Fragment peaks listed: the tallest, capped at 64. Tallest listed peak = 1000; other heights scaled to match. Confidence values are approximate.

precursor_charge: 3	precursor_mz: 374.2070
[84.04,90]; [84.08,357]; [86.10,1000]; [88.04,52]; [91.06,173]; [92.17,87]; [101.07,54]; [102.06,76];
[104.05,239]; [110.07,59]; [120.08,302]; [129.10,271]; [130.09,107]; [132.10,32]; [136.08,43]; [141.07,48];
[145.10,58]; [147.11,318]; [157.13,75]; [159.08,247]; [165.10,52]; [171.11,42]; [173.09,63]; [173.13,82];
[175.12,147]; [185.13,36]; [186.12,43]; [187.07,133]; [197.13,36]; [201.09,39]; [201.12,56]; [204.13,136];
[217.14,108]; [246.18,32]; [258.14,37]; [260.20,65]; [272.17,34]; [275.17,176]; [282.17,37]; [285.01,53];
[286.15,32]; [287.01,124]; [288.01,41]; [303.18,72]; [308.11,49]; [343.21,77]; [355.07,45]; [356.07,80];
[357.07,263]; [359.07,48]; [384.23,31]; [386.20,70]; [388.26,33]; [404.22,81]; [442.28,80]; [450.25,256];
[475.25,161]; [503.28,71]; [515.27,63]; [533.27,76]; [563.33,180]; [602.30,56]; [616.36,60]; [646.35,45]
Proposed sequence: KSVMSLAEAGK (secure, 99%)
Formula: C47H85N13O16S; Theoretical neutral mass: 1119.5958 Da; Mass error: +3.0 ppm; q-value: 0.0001; Source protein: Calretinin (Calb2, Q08331); Protein positions: 245-255; Protein's organism: Mus musculus; Order not shown by the fragments: K1-S5
Assignments:
[84.04,90] (E-H2O immonium); [84.08,357] (K-NH3 immonium); [86.10,1000] (L/I immonium); [88.04,52] (unknown); [91.06,173] (unknown); [92.17,87] (unknown); [101.07,54] (unknown); [102.06,76] (E immonium);
[104.05,239] (M immonium); [110.07,59] (unknown); [120.08,302] (unknown); [129.10,271] (y1-H2O); [130.09,107] (y1-NH3); [132.10,32] (unknown); [136.08,43] (unknown); [141.07,48] (unknown);
[145.10,58] (unknown); [147.11,318] (y1); [157.13,75] (unknown); [159.08,247] (unknown); [165.10,52] (unknown); [171.11,42] (unknown); [173.09,63] (unknown); [173.13,82] (unknown);
[175.12,147] (unknown); [185.13,36] (unknown); [186.12,43] (y2-H2O); [187.07,133] (unknown); [197.13,36] (unknown); [201.09,39] (unknown); [201.12,56] (unknown); [204.13,136] (y2);
[217.14,108] (unknown); [246.18,32] (unknown); [258.14,37] (y3-NH3); [260.20,65] (unknown); [272.17,34] (unknown); [275.17,176] (y3); [282.17,37] (unknown); [285.01,53] (unknown);
[286.15,32] (unknown); [287.01,124] (unknown); [288.01,41] (unknown); [303.18,72] (unknown); [308.11,49] (unknown); [343.21,77] (unknown); [355.07,45] (unknown); [356.07,80] (unknown);
[357.07,263] (unknown); [359.07,48] (unknown); [384.23,31] (unknown); [386.20,70] (y4-H2O); [388.26,33] (unknown); [404.22,81] (y4); [442.28,80] (unknown); [450.25,256] (unknown);
[475.25,161] (y5); [503.28,71] (unknown); [515.27,63] (b5-H2O); [533.27,76] (b5); [563.33,180] (unknown); [602.30,56] (unknown); [616.36,60] (unknown); [646.35,45] (b6)

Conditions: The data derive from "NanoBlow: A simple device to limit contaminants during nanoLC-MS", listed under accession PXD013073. This sample is of Mus musculus origin. Recorded for this sample: material: brain tryptic digest; dose: 100 ng peptide injected. Cleaved with trypsin. MS instrument: Q Exactive | fragmentation: HCD.